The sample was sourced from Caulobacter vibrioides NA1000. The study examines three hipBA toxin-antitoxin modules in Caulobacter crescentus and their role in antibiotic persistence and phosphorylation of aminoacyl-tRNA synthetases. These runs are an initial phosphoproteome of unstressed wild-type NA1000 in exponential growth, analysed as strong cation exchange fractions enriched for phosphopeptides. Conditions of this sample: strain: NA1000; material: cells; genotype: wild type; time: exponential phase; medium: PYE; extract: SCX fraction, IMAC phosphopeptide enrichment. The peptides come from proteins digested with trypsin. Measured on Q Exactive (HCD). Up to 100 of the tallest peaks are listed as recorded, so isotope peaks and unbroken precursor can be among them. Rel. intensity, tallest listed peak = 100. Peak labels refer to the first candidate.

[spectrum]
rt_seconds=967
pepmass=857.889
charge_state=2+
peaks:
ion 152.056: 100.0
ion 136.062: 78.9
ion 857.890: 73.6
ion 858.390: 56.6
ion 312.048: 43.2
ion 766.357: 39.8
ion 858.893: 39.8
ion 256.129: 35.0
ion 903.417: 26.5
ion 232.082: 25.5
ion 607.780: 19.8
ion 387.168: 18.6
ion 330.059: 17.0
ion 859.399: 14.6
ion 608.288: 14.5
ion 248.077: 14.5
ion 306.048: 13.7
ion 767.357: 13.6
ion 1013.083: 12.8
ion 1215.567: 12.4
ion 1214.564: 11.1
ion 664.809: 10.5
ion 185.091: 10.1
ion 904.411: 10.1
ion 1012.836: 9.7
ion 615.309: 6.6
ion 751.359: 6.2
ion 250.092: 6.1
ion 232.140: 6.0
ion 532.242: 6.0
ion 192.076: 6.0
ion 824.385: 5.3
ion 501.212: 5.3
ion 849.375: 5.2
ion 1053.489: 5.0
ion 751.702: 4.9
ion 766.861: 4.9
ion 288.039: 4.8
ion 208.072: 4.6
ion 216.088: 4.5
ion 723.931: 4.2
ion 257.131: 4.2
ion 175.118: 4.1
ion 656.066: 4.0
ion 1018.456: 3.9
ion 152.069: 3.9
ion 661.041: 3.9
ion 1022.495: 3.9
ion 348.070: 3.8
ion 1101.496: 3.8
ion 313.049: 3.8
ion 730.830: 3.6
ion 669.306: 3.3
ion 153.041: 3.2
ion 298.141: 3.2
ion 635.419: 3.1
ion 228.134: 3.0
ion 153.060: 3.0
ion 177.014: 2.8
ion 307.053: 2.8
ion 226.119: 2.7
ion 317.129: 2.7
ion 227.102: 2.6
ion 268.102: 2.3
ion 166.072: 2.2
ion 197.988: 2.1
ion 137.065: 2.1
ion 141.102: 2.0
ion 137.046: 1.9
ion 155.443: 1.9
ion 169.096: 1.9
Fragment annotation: y1 175.118; b2 185.091; a3 228.134; y2 232.140; b3 256.129; b3 isotope 257.131; int. AMN 317.129; b4 387.168; b5 501.212; y6 532.242; y12²⁺ 607.780; y13²⁺ 664.809; y7 669.306; y8 766.357; y8 isotope 767.357; p-NH3²⁺ 849.375; p²⁺ 857.890; p²⁺ isotope 858.390; p²⁺ 2nd isotope 858.893; p²⁺ 3rd isotope 859.399; y9 903.417; y12 1214.564; y12 isotope 1215.567
Top hit: [+27.9949]-GVAMNPVDHPHGGGEGR (fairly high)
Modified residues: formylation on the N-terminus
Monoisotopic mass: 1713.7642 Da
Backbone bonds with an ion: 10 of 16
Protein match: Large ribosomal subunit protein uL2 (rplB, B8H4D7)
Location: 222-238
Protein's organism: Caulobacter vibrioides
Neutral mass: 1713.763 Da
Order not shown by the fragments: G1-V2, P6-D8, G12-E15